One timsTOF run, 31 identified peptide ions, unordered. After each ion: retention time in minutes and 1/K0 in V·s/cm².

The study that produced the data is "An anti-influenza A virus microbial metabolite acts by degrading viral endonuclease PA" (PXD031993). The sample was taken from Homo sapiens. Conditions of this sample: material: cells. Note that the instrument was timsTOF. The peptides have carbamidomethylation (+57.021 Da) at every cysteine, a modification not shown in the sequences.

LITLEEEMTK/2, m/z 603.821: 43.9 min, 1/K0 0.920
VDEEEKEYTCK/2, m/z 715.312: 7.5 min, 1/K0 1.019
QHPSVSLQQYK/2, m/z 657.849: 17.0 min, 1/K0 0.972
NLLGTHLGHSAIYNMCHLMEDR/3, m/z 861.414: 53.3 min, 1/K0 1.102
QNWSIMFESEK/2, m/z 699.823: 55.1 min, 1/K0 0.980
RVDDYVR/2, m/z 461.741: 9.1 min, 1/K0 0.840
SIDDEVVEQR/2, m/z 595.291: 21.2 min, 1/K0 0.909
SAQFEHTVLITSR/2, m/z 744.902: 31.3 min, 1/K0 1.044
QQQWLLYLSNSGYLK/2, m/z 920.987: 77.2 min, 1/K0 1.176
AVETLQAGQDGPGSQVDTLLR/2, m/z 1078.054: 53.8 min, 1/K0 1.222
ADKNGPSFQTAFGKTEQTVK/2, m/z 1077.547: 21.5 min, 1/K0 1.190
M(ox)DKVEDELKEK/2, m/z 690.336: 9.0 min, 1/K0 0.985
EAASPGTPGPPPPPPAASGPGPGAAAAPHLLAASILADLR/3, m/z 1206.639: 81.7 min, 1/K0 1.246
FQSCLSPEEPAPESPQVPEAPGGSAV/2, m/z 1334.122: 57.1 min, 1/K0 1.319
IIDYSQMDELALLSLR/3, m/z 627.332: 83.7 min, 1/K0 0.904
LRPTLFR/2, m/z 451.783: 25.9 min, 1/K0 0.840
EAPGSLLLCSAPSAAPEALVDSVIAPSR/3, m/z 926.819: 84.9 min, 1/K0 1.153
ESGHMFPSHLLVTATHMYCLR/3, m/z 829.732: 57.5 min, 1/K0 1.074
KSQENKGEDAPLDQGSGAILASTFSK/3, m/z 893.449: 43.7 min, 1/K0 0.987
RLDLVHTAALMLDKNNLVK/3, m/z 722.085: 65.5 min, 1/K0 1.037
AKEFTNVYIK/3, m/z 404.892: 25.0 min, 1/K0 0.773
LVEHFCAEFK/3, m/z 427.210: 32.2 min, 1/K0 0.799
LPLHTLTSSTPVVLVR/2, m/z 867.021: 55.0 min, 1/K0 1.135
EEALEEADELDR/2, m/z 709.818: 32.3 min, 1/K0 0.992
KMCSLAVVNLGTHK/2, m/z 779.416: 29.6 min, 1/K0 1.096
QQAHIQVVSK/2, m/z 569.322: 9.2 min, 1/K0 0.912
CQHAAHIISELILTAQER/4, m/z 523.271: 56.7 min, 1/K0 0.847
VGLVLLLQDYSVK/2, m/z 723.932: 79.5 min, 1/K0 1.019
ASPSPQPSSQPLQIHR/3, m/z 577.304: 21.1 min, 1/K0 0.792
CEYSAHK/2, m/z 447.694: 5.5 min, 1/K0 0.782
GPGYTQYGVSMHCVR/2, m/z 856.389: 27.6 min, 1/K0 1.123